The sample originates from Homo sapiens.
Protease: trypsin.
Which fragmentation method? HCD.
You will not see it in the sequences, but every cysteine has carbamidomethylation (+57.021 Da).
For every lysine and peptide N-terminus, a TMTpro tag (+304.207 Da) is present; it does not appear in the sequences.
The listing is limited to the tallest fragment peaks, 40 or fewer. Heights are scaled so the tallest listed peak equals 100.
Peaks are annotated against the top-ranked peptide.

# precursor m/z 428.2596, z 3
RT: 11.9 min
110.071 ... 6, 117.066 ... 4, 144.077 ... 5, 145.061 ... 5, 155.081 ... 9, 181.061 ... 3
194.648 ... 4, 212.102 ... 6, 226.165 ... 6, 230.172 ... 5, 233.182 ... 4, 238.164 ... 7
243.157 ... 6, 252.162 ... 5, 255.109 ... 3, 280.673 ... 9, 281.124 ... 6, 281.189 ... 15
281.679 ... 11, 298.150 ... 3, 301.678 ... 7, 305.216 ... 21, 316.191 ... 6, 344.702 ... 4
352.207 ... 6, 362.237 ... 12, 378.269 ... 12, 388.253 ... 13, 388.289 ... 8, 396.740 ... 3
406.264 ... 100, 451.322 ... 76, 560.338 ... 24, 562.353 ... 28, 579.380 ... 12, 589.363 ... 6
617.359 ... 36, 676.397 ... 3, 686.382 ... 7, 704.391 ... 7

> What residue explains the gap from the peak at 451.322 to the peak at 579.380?
The gap amounts to 128.058; the matching residue is glutamine (Q) at residue mass 128.059.

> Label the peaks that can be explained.
b1 at 406.264 | y1 at 451.322 | b4 at 617.359 | y2-NH3 at 562.353 | b3 at 560.338 | tag ion at 305.216 | a1 at 378.269 | y2 at 579.380 | y2-NH3++ at 281.679 | PG internal at 155.081 | b5-H2O at 686.382 | b5 at 704.391 | a4 at 589.363 | y1++ at 226.165 | PGG internal at 212.102 | GS internal at 145.061 | GS-CO internal at 117.066 | a5 at 676.397

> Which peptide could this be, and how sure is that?
TPGGSQK
Confidence in the match: 0.99

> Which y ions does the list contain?
y1 and y2.